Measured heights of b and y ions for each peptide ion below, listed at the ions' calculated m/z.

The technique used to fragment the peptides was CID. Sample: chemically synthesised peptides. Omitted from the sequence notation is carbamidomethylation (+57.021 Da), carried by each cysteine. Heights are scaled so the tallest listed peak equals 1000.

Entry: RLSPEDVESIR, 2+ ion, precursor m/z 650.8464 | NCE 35
<pre>
270.192 | 17 [b2]
288.203 | 24 [y2]
292.164 | 1 [b5(2+)]
349.677 | 1 [b6(2+)]
357.224 | 57 [b3]
375.235 | 255 [y3]
399.211 | 8 [b7(2+)]
424.211 | 3 [y7(2+)]
454.277 | 4 [b4]
463.733 | 12 [b8(2+)]
472.738 | 19 [y8(2+)]
504.278 | 27 [y4]
507.249 | 16 [b9(2+)]
516.254 | 7 [y9(2+)]
563.791 | 3 [b10(2+)]
583.320 | 119 [b5]
603.346 | 1000 [y5]
698.347 | 990 [b6]
718.373 | 129 [y6]
797.415 | 80 [b7]
847.416 | 10 [y7]
926.458 | 304 [b8]
944.468 | 111 [y8]
1013.490 | 109 [b9]
1031.500 | 92 [y9]
1126.574 | 120 [b10]
1144.584 | 104 [y10]
</pre>

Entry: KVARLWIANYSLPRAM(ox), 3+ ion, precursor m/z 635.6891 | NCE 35
<pre>
197.099 | 8 [y3(2+)]
228.158 | 10 [b4(2+)]
228.171 | 10 [b2]
237.090 | 10 [y2]
245.626 | 34 [y4(2+)]
284.700 | 10 [b5(2+)]
299.208 | 20 [b3]
302.168 | 9 [y5(2+)]
393.191 | 34 [y3]
427.215 | 41 [y7(2+)]
434.282 | 101 [b7(2+)]
455.309 | 68 [b4]
469.800 | 95 [b8(2+)]
484.237 | 42 [y8(2+)]
490.244 | 687 [y4]
526.822 | 235 [b9(2+)]
568.393 | 83 [b5]
576.298 | 60 [y10(2+)]
603.328 | 348 [y5]
608.353 | 1000 [b10(2+)]
651.870 | 121 [b11(2+)]
669.337 | 34 [y11(2+)]
690.360 | 642 [y6]
708.411 | 431 [b12(2+)]
754.472 | 71 [b6]
756.938 | 61 [b13(2+)]
803.930 | 57 [y13(2+)]
839.448 | 277 [y14(2+)]
853.424 | 211 [y7]
867.556 | 116 [b7]
870.507 | 219 [b15(2+)]
888.983 | 396 [y15(2+)]
938.593 | 110 [b8]
967.467 | 106 [y8]
1038.504 | 49 [y9]
1052.636 | 32 [b9]
1151.588 | 6 [y10]
1215.700 | 14 [b10]
1415.816 | 2 [b12]
1512.869 | 1 [b13]
</pre>

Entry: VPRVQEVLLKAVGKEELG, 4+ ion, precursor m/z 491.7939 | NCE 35
<pre>
177.118 | 1 [b3(2+)]
189.123 | 6 [y2]
197.128 | 9 [b2]
226.653 | 1 [b4(2+)]
288.155 | 1 [y5(2+)]
290.682 | 33 [b5(2+)]
310.847 | 2 [y9(3+)]
316.666 | 1 [y6(2+)]
318.166 | 3 [y3]
353.230 | 8 [b3]
355.203 | 75 [b6(2+)]
366.200 | 10 [y7(2+)]
386.236 | 12 [y11(3+)]
388.248 | 9 [b10(3+)]
401.719 | 41 [y8(2+)]
404.737 | 56 [b7(2+)]
411.927 | 16 [b11(3+)]
419.259 | 27 [y12(3+)]
444.950 | 16 [b12(3+)]
447.209 | 24 [y4]
452.298 | 17 [b4]
461.279 | 21 [b8(2+)]
462.273 | 24 [y13(3+)]
463.957 | 26 [b13(3+)]
506.656 | 4 [b14(3+)]
517.821 | 16 [b9(2+)]
522.308 | 59 [y10(2+)]
537.982 | 3 [y15(3+)]
549.670 | 8 [b15(3+)]
575.304 | 9 [y5]
578.850 | 260 [y11(2+)]
580.357 | 108 [b5]
581.869 | 21 [b10(2+)]
590.016 | 146 [y16(3+)]
592.684 | 34 [b16(3+)]
617.388 | 119 [b11(2+)]
622.367 | 1000 [y17(3+)]
628.385 | 127 [y12(2+)]
630.379 | 44 [b17(3+)]
632.325 | 78 [y6]
666.922 | 27 [b12(2+)]
692.906 | 93 [y13(2+)]
695.432 | 14 [b13(2+)]
709.399 | 67 [b6]
731.393 | 27 [y7]
759.480 | 2 [b14(2+)]
802.430 | 38 [y8]
808.468 | 15 [b7]
884.520 | 2 [y16(2+)]
888.523 | 2 [b16(2+)]
921.552 | 14 [b8]
930.525 | 4 [y9]
933.046 | 1 [y17(2+)]
1034.636 | 20 [b9]
1043.609 | 1 [y10]
1255.762 | 1 [y12]
</pre>